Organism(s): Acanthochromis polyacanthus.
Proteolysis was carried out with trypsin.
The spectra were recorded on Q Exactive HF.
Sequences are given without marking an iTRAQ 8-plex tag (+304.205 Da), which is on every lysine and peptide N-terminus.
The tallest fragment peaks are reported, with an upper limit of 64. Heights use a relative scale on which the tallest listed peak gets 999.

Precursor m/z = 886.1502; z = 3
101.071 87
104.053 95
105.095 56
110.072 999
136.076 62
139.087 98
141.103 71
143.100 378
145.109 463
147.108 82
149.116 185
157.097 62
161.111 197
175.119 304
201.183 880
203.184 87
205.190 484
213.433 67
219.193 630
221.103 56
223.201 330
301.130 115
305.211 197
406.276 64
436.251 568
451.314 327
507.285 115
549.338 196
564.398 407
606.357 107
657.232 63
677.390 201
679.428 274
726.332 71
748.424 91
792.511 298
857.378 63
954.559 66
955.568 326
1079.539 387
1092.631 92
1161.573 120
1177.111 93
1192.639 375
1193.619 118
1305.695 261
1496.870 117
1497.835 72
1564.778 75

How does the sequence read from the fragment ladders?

At charge 3+, a precursor m/z of 886.1502 gives a neutral mass of 2655.429 Da.

y ions read from the C-terminal end; the starting point is water plus a proton (19.018):
y1 451.314: +432.296 = K(+304.21)
y2 564.398: +113.084 = L/I
y3 679.428: +115.030 = D
y4 792.511: +113.083 = L/I
y5 955.568: +163.057 = Y
y6 1092.631: +137.063 = H
Intact peptide (MH+) less the final y ion: 1563.81 = a gap of unknown composition

b ladder as read from the N-terminus, with a proton (1.007) as the base:
b1 436.251: +435.244 = M with the terminal +304.21
b2 549.338: +113.087 = L/I
b3 677.390: +128.052 = Q
b4 748.424: +71.034 = A
b ion 1079.539: +331.115 = a gap of unknown composition
b ion 1192.639: +113.100 = L/I

The complement of y 1092.631 lies 372.17 from b 1192.639: perhaps W + W

What the steps support is MLQA<331.115>L<372.17>HYLDLK; they leave the rest open. I and L are not distinguished.

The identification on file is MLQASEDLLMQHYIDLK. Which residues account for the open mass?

- SED: calculated 331.102, observed 331.115
- LMQ: calculated 372.183, observed 372.17
Calculated mass 2655.423 Da; observed 2655.429 Da.

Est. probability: 99%
Peak assignments: Imm-H 110.072; b1 436.251; y2 564.398; b7 1079.539; b8 1192.639; y1 451.314; y5 955.568; y4 792.511; y3 679.428; b9 1305.695; b3 677.390; whole tag 305.211; b2 549.338; int. HY 301.130; Imm-M 104.053; y6 1092.631; b4 748.424; Imm-Q 101.071; b11 1564.778; Imm-Y 136.076